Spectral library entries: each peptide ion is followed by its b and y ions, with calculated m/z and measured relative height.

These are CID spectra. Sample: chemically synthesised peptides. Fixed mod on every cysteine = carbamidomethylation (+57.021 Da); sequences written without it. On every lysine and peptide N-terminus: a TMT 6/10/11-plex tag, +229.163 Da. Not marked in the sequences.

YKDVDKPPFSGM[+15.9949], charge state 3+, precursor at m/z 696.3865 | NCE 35
433.263	67	b3^2
482.797	7	b4^2
540.310	100	b5^2
651.281	27	y6
669.334	20	y10^2
718.939	47	b6^2
889.526	7	b9^2
933.042	20	b10^2
1008.539	27	y7
1079.614	7	b5
1222.634	7	y9

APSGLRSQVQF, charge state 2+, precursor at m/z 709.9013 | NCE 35
294.145	2	y2
301.207	33	b1
398.260	2	b2
406.253	6	b6^2
449.769	3	b7^2
485.292	3	b3
511.275	2	y9^2
513.798	10	b8^2
542.314	8	b4
559.801	7	y10^2
563.333	16	b9^2
608.304	3	y5
627.362	85	b10^2
655.398	12	b5
764.405	2	y6
811.499	3	b6
898.531	2	b7
934.510	4	y8
1021.543	3	y9
1026.589	3	b8
1118.595	100	y10
1125.658	6	b9

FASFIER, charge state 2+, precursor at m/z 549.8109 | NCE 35
175.119	39	y1
304.162	3	y2
377.239	23	b1
417.246	2	y3
448.276	12	b2
535.308	24	b3
564.314	4	y4
651.346	19	y5
682.376	59	b4
722.383	37	y6
795.460	64	b5
924.503	100	b6

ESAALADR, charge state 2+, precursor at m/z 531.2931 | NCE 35
175.119	36	y1
273.156	6	y5^2
290.146	2	y2
359.213	16	b1
361.183	3	y3
446.245	8	b2
474.267	6	y4
517.282	14	b3
545.304	5	y5
588.319	35	b4
616.341	8	y6
701.403	36	b5
703.373	25	y7
772.440	23	b6
887.467	100	b7

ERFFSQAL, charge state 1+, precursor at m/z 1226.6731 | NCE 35
359.213	2	b1
515.314	13	b2
662.382	4	b3
809.451	6	b4
868.468	100	y7
896.483	12	b5
1024.541	23	b6
1095.578	36	b7